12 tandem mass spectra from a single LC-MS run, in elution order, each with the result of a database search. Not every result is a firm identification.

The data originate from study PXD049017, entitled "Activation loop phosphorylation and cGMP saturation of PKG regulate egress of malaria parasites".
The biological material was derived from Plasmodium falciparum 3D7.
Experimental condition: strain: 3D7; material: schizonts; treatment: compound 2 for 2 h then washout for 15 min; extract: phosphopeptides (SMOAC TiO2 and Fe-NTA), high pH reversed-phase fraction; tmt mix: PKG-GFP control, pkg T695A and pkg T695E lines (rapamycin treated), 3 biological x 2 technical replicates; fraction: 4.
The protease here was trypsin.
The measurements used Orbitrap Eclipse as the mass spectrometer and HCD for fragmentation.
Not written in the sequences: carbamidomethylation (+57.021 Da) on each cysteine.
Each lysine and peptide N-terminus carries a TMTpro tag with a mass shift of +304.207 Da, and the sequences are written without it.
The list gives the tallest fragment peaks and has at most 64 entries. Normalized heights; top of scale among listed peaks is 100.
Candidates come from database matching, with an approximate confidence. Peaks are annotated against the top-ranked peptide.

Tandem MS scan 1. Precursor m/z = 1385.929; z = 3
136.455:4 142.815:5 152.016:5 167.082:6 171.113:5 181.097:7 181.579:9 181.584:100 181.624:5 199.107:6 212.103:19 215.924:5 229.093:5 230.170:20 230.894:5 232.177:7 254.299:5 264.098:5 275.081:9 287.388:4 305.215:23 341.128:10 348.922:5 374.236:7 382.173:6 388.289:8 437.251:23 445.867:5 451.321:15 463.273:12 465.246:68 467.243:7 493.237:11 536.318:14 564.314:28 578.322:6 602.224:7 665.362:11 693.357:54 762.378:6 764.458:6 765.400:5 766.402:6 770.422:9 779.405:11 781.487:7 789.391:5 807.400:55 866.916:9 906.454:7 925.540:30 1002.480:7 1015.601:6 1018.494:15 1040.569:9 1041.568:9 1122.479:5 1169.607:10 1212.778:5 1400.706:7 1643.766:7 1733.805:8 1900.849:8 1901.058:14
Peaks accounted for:
* 451.321 = y(1)
* 781.487 = y(4)
* 925.540 = y(6)
* 463.273 = y(6)^2+
* 1040.569 = y(7)
* 1169.607 = y(8)
* 465.246 = b(1)
* 564.314 = b(2)
* 693.357 = b(3)
* 807.400 = b(4)
* 1018.494 = b(6)
* 764.458 = y(4)-NH3
* 1643.766 = y(12)-NH3
* 1900.849 = y(15)-NH3
* 789.391 = b(4)-H2O
* 437.251 = a(1)
* 536.318 = a(2)
* 665.362 = a(3)
* 779.405 = a(4)
* 171.113 = int. PT-CO
* 181.097 = int. PT-H2O
* 199.107 = int. PT
* 212.103 = int. NP
* 229.093 = int. NN
* 275.081 = int. CN
* 602.224 = int. PTCNE
* 305.215 = cleaved tag
* 1041.568 = y(7) 13C
Putative peptide: CVENPNPTCNENNGGCDADATCTEEDSGSSRK isolated at M+2
Estimated probability: 60%
Not ruled out: CVENPNPTCNENN[Deamidated]GGCDADATCTEEDSGSSRK isolated at M+1 (confidence 20%); something unlisted (confidence 20%)

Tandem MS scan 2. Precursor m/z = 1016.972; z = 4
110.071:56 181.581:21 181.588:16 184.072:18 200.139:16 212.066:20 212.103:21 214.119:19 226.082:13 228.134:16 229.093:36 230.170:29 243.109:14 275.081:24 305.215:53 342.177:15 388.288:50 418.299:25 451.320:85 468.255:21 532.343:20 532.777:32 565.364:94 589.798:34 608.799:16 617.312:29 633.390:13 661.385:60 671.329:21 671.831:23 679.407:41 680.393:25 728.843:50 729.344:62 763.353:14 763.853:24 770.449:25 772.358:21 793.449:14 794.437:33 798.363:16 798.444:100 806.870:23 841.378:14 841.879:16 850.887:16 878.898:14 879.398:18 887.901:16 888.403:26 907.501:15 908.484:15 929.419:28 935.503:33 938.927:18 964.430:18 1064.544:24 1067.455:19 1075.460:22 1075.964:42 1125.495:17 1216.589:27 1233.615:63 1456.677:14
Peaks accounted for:
* 451.320 = y(1)
* 565.364 = y(2)
* 679.407 = y(3)
* 793.449 = y(4)
* 907.501 = y(5)
* 1233.615 = y(8)
* 617.312 = y(8)^2+
* 418.299 = b(1)
* 532.343 = b(2)
* 661.385 = b(3)
* 798.444 = b(4)
* 935.503 = b(5)
* 468.255 = b(5)^2+
* 1064.544 = b(6)
* 532.777 = b(6)^2+
* 589.798 = b(7)^2+
* 671.329 = b(8)^2+
* 1456.677 = b(9)
* 728.843 = b(9)^2+
* 772.358 = b(10)^2+
* 887.901 = b(13)^2+
* 1075.460 = b(16)^2+
* 1216.589 = y(8)-NH3
* 608.799 = y(8)-NH3^2+
* 763.353 = b(10)-H2O^2+
* 763.853 = b(10)-NH3^2+
* 806.870 = b(11)-H2O^2+
* 878.898 = b(13)-H2O^2+
* 929.419 = b(14)-H2O^2+
* 633.390 = a(3)
* 770.449 = a(4)
* 200.139 = int. NI-CO
* 212.103 = int. PN
* 214.119 = int. NV
* 228.134 = int. NI
* 229.093 = int. NN
* 243.109 = int. NQ
* 275.081 = int. CN
* 342.177 = int. NNI
* 110.071 = imm(H)
* 305.215 = cleaved tag
* 671.831 = b(8)^2+ 13C
* 729.344 = b(9)^2+ 13C
* 879.398 = b(13)-H2O^2+ 13C
* 888.403 = b(13)^2+ 13C
* 1075.964 = b(16)^2+ 13C
Putative peptide: LNEHHENYDSSSGTCNVNNINQPNN[Deamidated]NNNNK
Estimated probability: 25%
Not ruled out: LNEHHENYDSSSGTCNVNNINQPNNNN[Deamidated]NNK (confidence 25%); LNEHHENYDSSSGTCNVNNINQPNNN[Deamidated]NNNK (confidence 20%); LNEHHENYDSSSGTCNVNNINQPNNNNN[Deamidated]NK (confidence 20%)

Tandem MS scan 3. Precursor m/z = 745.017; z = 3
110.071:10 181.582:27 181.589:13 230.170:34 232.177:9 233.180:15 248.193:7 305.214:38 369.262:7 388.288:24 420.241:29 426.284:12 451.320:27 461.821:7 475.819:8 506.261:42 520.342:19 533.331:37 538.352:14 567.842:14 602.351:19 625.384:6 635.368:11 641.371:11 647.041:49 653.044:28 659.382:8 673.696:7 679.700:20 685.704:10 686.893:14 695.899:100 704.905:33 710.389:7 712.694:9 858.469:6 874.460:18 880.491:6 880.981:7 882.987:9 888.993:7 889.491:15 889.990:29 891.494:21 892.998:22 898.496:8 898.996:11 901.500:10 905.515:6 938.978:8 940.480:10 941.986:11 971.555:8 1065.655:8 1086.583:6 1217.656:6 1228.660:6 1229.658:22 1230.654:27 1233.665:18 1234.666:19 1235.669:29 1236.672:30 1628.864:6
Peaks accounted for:
* 451.320 = y(1)
* 538.352 = y(2)
* 369.262 = b(1)^2+
* 426.284 = b(2)^2+
* 475.819 = b(3)^2+
* 1065.655 = b(4)
* 533.331 = b(4)^2+
* 520.342 = y(2)-H2O
* 635.368 = y(3)-H2O
* 567.842 = b(5)-H3PO4^2+
* 305.214 = cleaved tag
Putative peptide: KNVDS[Phospho]S[Phospho]T[Phospho]DSK
Estimated probability: 40%
Not ruled out: KNVDS[Phospho]S[Phospho]TDS[Phospho]K (confidence 25%); KNVDS[Phospho]ST[Phospho]DS[Phospho]K (confidence 20%)

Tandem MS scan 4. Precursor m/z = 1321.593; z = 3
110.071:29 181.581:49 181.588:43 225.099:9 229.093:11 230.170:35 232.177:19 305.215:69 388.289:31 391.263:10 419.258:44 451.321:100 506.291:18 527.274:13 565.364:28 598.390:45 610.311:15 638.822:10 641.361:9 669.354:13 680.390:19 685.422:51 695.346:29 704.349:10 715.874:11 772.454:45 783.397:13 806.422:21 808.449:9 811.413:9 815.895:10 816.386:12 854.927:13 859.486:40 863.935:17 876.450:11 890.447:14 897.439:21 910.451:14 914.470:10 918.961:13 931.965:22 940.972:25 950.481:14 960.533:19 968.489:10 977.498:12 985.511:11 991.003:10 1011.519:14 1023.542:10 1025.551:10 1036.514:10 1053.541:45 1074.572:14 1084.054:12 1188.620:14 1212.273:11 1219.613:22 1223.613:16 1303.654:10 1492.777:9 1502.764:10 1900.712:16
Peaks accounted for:
* 451.321 = y(1)
* 598.390 = y(2)
* 685.422 = y(3)
* 772.454 = y(4)
* 859.486 = y(5)
* 960.533 = y(6)
* 1074.572 = y(7)
* 1188.620 = y(8)
* 419.258 = b(1)
* 506.291 = b(2)
* 669.354 = b(3)
* 783.397 = b(4)
* 897.439 = b(5)
* 1053.541 = b(6)
* 527.274 = b(6)^2+
* 1036.514 = b(6)-NH3
* 1219.613 = b(8)-H3PO4
* 610.311 = b(8)-H3PO4^2+
* 391.263 = a(1)
* 641.361 = a(3)
* 1025.551 = a(6)
* 229.093 = int. NN
* 110.071 = imm(H)
* 305.215 = cleaved tag
Putative peptide: NSYNNRPS[Phospho]TS[Phospho]IHS[Phospho]ATVVSSGGNNNTSSSFK
Estimated probability: 30%
Not ruled out: NSYNNRPS[Phospho]TS[Phospho]IHSATVVS[Phospho]SGGNNNTSSSFK (confidence 15%); NSYNNRPS[Phospho]TS[Phospho]IHSATVVSS[Phospho]GGNNNTSSSFK (confidence 15%); NSYNNRPS[Phospho]TS[Phospho]IHSAT[Phospho]VVSSGGNNNTSSSFK (confidence 10%); something unlisted (confidence 30%)

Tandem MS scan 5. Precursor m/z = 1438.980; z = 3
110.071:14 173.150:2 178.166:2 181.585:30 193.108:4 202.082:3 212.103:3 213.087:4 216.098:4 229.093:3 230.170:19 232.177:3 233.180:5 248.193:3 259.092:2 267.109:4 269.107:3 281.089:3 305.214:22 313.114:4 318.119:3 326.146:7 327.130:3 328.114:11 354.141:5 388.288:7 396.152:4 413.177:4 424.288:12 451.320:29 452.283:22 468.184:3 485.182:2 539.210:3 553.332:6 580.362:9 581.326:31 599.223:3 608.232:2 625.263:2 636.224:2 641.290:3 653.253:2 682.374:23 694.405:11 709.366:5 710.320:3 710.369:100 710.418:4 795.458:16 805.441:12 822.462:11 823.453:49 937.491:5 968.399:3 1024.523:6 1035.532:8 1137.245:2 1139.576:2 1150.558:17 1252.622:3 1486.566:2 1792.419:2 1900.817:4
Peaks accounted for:
* 451.320 = y(1)
* 580.362 = y(2)
* 694.405 = y(3)
* 822.462 = y(4)
* 937.491 = y(5)
* 1024.523 = y(6)
* 452.283 = b(1)
* 581.326 = b(2)
* 710.369 = b(3)
* 823.453 = b(4)
* 1035.532 = b(6)
* 1150.558 = b(7)
* 805.441 = b(4)-H2O
* 424.288 = a(1)
* 553.332 = a(2)
* 682.374 = a(3)
* 795.458 = a(4)
* 202.082 = int. NS
* 212.103 = int. PN
* 213.087 = int. PD
* 216.098 = int. NT
* 229.093 = int. NN
* 259.092 = int. EE
* 267.109 = int. EH
* 269.107 = int. HM
* 326.146 = int. PNN
* 327.130 = int. DPN
* 328.114 = int. PDD
* 354.141 = int. SEH
* 413.177 = int. PNNS
* 468.184 = int. NSEH
* 485.182 = int. SEHM
* 539.210 = int. PDDPN
* 641.290 = int. PNNSLD
* 653.253 = int. PDDPNN
* 110.071 = imm(H)
* 305.214 = cleaved tag
Putative peptide: FEEIPDDPNNSLDNTENSEHMNTNNNSDQNEK isolated at M+1
Estimated probability: 65%
Not ruled out: something unlisted (confidence 35%)

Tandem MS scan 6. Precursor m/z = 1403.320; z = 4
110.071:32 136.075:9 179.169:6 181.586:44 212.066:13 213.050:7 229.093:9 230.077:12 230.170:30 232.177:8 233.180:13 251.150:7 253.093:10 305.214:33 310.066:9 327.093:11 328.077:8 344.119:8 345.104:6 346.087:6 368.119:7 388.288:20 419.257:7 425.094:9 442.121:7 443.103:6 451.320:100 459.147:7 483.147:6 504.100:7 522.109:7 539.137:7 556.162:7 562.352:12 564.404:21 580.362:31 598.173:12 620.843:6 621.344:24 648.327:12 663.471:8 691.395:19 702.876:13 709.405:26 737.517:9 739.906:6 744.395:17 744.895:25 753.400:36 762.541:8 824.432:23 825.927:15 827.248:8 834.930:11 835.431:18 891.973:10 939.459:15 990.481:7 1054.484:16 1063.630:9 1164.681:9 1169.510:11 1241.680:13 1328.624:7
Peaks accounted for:
* 451.320 = y(1)
* 580.362 = y(2)
* 709.405 = y(3)
* 824.432 = y(4)
* 939.459 = y(5)
* 1054.484 = y(6)
* 1169.510 = y(7)
* 737.517 = b(1)
* 1241.680 = b(6)
* 621.344 = b(6)^2+
* 702.876 = b(7)^2+
* 753.400 = b(8)^2+
* 834.930 = b(9)^2+
* 562.352 = y(2)-H2O
* 691.395 = y(3)-H2O
* 744.395 = b(8)-H2O^2+
* 825.927 = b(9)-H2O^2+
* 229.093 = int. NN
* 230.077 = int. DN
* 251.150 = int. IH
* 253.093 = int. HD
* 344.119 = int. DNN
* 345.104 = int. DDN
* 346.087 = int. DDD
* 368.119 = int. HDD
* 459.147 = int. NDDN
* 483.147 = int. HDDD
* 110.071 = imm(H)
* 136.075 = imm(Y)
* 305.214 = cleaved tag
* 744.895 = b(8)-H2O^2+ 13C
* 835.431 = b(9)^2+ 13C
Putative peptide: KGNMSDYTYIHDDDDNDDNNDDNNDDNNDDDNNDDDDEEK isolated at M+1
Estimated probability: 55%
Not ruled out: something unlisted (confidence 45%)

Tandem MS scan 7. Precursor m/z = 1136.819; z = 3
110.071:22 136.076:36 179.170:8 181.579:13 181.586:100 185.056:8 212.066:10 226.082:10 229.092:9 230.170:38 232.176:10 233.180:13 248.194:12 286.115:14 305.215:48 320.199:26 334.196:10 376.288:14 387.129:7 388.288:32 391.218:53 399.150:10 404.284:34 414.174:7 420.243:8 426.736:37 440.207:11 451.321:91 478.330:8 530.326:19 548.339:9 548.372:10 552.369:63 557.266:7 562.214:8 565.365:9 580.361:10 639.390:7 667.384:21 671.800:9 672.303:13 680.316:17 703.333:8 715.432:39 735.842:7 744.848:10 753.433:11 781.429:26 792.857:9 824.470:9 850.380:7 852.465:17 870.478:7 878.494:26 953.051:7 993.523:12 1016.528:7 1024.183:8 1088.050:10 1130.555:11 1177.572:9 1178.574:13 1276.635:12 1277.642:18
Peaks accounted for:
* 451.321 = y(1)
* 552.369 = y(2)
* 715.432 = y(3)
* 878.494 = y(4)
* 993.523 = y(5)
* 404.284 = b(1)
* 440.207 = b(5)^2+
* 1177.572 = y(7)-H3PO4
* 1276.635 = y(8)-H3PO4
* 530.326 = b(3)-H3PO4
* 667.384 = b(4)-H3PO4
* 334.196 = b(4)-H3PO4^2+
* 781.429 = b(5)-H3PO4
* 391.218 = b(5)-H3PO4^2+
* 852.465 = b(6)-H3PO4
* 426.736 = b(6)-H3PO4^2+
* 1130.555 = b(8)-H3PO4
* 680.316 = b(10)-H3PO4^2+
* 376.288 = a(1)
* 229.092 = int. NN
* 286.115 = int. NNG
* 414.174 = int. QNNG
* 110.071 = imm(H)
* 136.076 = imm(Y)
* 305.215 = cleaved tag
* 1178.574 = y(7)-H3PO4 13C
* 1277.642 = y(8)-H3PO4 13C
Putative peptide: VGS[Phospho]HNAYDNDQNNGYVS[Phospho]DDYYTK isolated at M+1
Estimated probability: 95%

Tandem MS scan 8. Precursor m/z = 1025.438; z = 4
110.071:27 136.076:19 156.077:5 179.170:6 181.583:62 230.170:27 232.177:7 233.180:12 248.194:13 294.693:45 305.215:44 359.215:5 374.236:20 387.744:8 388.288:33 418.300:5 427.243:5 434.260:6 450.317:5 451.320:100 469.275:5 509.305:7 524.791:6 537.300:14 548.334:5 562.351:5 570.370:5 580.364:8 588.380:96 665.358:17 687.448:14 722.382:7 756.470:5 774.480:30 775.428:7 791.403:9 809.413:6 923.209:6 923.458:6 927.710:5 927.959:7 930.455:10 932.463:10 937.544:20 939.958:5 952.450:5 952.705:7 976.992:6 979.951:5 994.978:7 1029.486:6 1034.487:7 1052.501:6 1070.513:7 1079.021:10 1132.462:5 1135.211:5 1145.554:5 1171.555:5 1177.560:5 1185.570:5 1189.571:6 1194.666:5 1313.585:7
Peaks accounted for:
* 451.320 = y(1)
* 588.380 = y(2)
* 294.693 = y(2)^2+
* 687.448 = y(3)
* 774.480 = y(4)
* 387.744 = y(4)^2+
* 937.544 = y(5)
* 469.275 = y(5)^2+
* 570.370 = y(2)-H2O
* 756.470 = y(4)-H2O
* 524.791 = y(6)-NH3^2+
* 537.300 = b(2)-H3PO4
* 665.358 = b(3)-H3PO4
* 722.382 = b(4)-H3PO4
* 809.413 = b(5)-H3PO4
* 1052.501 = b(7)-H3PO4
* 1132.462 = b(7)-H2O
* 548.334 = int. DK
* 562.351 = int. KE
* 110.071 = imm(H)
* 136.076 = imm(Y)
* 305.215 = cleaved tag
Putative peptide: S[Phospho]YQGSQDYDDKES[Phospho]VNS[Phospho]S[Phospho]SQQYSVHK
Estimated probability: 30%
Not ruled out: S[Phospho]YQGSQDY[Phospho]DDKES[Phospho]VNS[Phospho]SSQQYSVHK (confidence 20%); S[Phospho]YQGSQDY[Phospho]DDKESVNS[Phospho]S[Phospho]SQQYSVHK (confidence 20%); S[Phospho]YQGSQDY[Phospho]DDKES[Phospho]VNSS[Phospho]SQQYSVHK (confidence 15%)

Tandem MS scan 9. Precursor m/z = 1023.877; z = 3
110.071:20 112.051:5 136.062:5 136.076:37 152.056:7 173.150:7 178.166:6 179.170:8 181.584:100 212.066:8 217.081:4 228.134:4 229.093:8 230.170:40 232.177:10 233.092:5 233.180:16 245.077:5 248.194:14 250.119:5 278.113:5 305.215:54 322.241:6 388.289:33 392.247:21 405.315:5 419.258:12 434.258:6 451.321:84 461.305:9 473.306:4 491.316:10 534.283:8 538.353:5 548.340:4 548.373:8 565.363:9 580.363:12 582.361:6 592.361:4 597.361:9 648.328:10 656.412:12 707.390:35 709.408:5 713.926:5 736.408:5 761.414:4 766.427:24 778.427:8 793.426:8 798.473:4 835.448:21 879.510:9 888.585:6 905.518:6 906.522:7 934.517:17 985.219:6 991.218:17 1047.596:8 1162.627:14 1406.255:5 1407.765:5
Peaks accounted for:
* 451.321 = y(1)
* 580.363 = y(2)
* 709.408 = y(3)
* 766.427 = y(4)
* 879.510 = y(5)
* 656.412 = y(6)^2+
* 713.926 = y(7)^2+
* 392.247 = b(1)
* 491.316 = b(2)
* 592.361 = b(3)
* 707.390 = b(4)
* 778.427 = b(5)
* 835.448 = b(6)
* 934.517 = b(7)
* 1047.596 = b(8)
* 1162.627 = b(9)
* 905.518 = y(11)-H3PO4^2+
* 473.306 = b(2)-H2O
* 906.522 = a(7)
* 991.218 = precursor-H3PO4^3+
* 228.134 = int. AGV
* 305.215 = cleaved tag
Putative peptide: SVTDAGVIDS[Phospho]QSVN[Deamidated]KLGEEK
Estimated probability: 85%
Not ruled out: something unlisted (confidence 15%)

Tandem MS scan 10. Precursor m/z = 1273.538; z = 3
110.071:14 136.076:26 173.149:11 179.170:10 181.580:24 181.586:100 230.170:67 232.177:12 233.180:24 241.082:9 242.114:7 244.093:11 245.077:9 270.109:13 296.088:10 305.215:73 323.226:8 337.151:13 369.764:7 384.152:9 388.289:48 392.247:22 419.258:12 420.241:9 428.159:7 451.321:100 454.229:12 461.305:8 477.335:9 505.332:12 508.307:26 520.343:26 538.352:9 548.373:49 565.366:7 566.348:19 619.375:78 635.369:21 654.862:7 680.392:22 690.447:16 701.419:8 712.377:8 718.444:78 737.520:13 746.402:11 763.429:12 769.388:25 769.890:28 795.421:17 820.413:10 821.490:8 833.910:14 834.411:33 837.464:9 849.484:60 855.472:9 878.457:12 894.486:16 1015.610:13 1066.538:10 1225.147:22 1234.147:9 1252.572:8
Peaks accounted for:
* 451.321 = y(1)
* 566.348 = y(2)
* 680.392 = y(3)
* 795.421 = y(4)
* 894.486 = y(5)
* 1066.538 = y(7)
* 392.247 = b(1)
* 505.332 = b(2)
* 619.375 = b(3)
* 718.444 = b(4)
* 849.484 = b(5)
* 701.419 = b(4)-NH3
* 477.335 = a(2)
* 690.447 = a(4)
* 821.490 = a(5)
* 384.152 = int. PGND
* 305.215 = cleaved tag
Putative peptide: SLNVMPT[Phospho]CSMPGNDSDSNDN[Deamidated]ETGDVDNDK isolated at M+1
Estimated probability: 30%
Not ruled out: SLNVMPT[Phospho]CSMPGNDSDSN[Deamidated]DNETGDVDNDK isolated at M+1 (confidence 25%); SLNVMPT[Phospho]CSMPGN[Deamidated]DSDSNDNETGDVDNDK isolated at M+1 (confidence 25%); SLNVMPT[Phospho]CSMPGNDSDSNDNETGDVDNDK isolated at M+2 (confidence 5%); something unlisted (confidence 15%)

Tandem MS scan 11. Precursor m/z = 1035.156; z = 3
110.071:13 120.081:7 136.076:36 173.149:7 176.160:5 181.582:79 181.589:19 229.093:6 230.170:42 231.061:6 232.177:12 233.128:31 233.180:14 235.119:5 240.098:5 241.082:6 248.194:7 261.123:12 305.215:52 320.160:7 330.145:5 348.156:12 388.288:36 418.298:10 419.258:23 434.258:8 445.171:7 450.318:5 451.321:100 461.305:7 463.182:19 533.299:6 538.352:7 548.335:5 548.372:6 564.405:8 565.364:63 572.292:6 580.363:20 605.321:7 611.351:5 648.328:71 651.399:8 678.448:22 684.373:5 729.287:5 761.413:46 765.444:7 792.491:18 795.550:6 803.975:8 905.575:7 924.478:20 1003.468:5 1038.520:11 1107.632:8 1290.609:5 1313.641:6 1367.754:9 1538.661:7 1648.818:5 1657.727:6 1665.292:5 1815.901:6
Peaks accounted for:
* 451.321 = y(1)
* 565.364 = y(2)
* 678.448 = y(3)
* 792.491 = y(4)
* 905.575 = y(5)
* 1107.632 = y(7)
* 1367.754 = y(9)
* 684.373 = y(9)^2+
* 419.258 = b(1)
* 533.299 = b(2)
* 648.328 = b(3)
* 761.413 = b(4)
* 924.478 = b(5)
* 1038.520 = b(6)
* 548.335 = y(2)-NH3
* 1538.661 = b(11)-H3PO4
* 229.093 = int. NN
* 231.061 = int. DD
* 233.128 = int. PY-CO
* 261.123 = int. PY
* 330.145 = int. PYS-H2O
* 348.156 = int. PYS
* 463.182 = int. PYSD
* 136.076 = imm(Y)
* 305.215 = cleaved tag
Putative peptide: NNDIYNNDDS[Phospho]SVPYSDLNINK isolated at M+1
Estimated probability: 60%
Not ruled out: NNDIYNNDDSS[Phospho]VPYSDLNINK isolated at M+1 (confidence 35%)

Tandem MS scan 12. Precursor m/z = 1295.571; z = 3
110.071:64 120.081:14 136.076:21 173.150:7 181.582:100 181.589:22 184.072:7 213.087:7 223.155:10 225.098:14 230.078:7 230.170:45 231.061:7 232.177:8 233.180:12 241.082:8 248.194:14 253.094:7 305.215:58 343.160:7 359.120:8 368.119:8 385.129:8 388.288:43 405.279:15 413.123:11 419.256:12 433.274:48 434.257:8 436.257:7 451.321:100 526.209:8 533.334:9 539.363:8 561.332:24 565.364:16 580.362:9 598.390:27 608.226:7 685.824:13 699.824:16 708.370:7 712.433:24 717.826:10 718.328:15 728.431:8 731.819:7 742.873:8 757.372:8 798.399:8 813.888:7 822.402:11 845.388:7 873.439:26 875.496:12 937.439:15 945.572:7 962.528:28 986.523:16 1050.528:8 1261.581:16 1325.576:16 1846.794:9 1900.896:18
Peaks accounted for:
* 451.321 = y(1)
* 598.390 = y(2)
* 712.433 = y(3)
* 875.496 = y(4)
* 962.528 = y(5)
* 433.274 = b(1)
* 561.332 = b(2)
* 708.370 = b(3)
* 937.439 = b(5)
* 1050.528 = b(6)
* 1325.576 = b(8)
* 731.819 = b(9)^2+
* 845.388 = b(11)^2+
* 873.439 = b(5)-CH4SO
* 986.523 = b(6)-CH4SO
* 1261.581 = b(8)-CH4SO
* 405.279 = a(1)
* 533.334 = a(2)
* 225.098 = int. DH-CO
* 230.078 = int. ND
* 253.094 = int. DH
* 343.160 = int. NDI
* 359.120 = int. EDN
* 413.123 = int. CDH
* 526.209 = int. ICDH
* 110.071 = imm(H)
* 120.081 = imm(F)
* 136.076 = imm(Y)
* 305.215 = cleaved tag
Putative peptide: QQM[Oxidation]NDICDHINSDS[Phospho]FIEDNNMSYNFK isolated at M+1
Estimated probability: 50%
Not ruled out: QQM[Oxidation]NDICDHINS[Phospho]DSFIEDNNMSYNFK isolated at M+1 (confidence 45%)